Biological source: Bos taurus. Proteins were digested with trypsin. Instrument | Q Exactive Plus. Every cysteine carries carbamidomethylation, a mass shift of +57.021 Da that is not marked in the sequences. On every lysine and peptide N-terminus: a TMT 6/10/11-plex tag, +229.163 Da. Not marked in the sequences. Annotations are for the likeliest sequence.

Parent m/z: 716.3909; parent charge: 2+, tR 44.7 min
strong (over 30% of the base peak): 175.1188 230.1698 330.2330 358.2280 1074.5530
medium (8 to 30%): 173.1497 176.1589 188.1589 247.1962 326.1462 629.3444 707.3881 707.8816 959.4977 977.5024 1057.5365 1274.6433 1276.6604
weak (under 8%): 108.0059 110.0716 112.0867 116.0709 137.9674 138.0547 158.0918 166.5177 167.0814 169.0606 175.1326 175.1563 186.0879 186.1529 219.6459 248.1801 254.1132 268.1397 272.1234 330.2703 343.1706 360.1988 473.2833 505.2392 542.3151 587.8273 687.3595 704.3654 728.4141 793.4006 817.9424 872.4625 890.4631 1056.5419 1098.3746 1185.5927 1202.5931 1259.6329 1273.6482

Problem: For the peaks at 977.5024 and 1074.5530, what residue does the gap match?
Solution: The interval measures 97.0506 and matches proline (P), residue mass 97.0528.

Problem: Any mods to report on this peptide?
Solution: None to report.

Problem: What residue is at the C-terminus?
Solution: R, arginine.

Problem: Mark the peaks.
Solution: [(175.1188, "y1 +R"), (360.1988, "y3 +GQ"), (473.2833, "y4 +L"), (704.3654, "y7 +SGS"), (890.4631, "y9 +SV"), (977.5024, "y10 +S"), (1074.5530, "y11 +P"), (358.2280, "b1 +Q"), (542.3151, "b3 +PS"), (629.3444, "b4 +S"), (728.4141, "b5 +V"), (872.4625, "b7 +SG"), (959.4977, "b8 +S"), (158.0918, "y1-17"), (343.1706, "y3-17"), (1056.5419, "y11-18"), (330.2330, "a1"), (707.3881, "parent-18^2+"), (707.8816, "parent-17^2+"), (186.0879, "int GQ"), (254.1132, "int PSS-18"), (272.1234, "int PSS"), (112.0867, "imm R-17"), (230.1698, "whole tag"), (1057.5365, "y11-18 13C")]

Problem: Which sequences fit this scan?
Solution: QPSSVSGSLGQR - 99%

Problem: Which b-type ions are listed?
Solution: b1, b3, b4, b5, b7 and b8.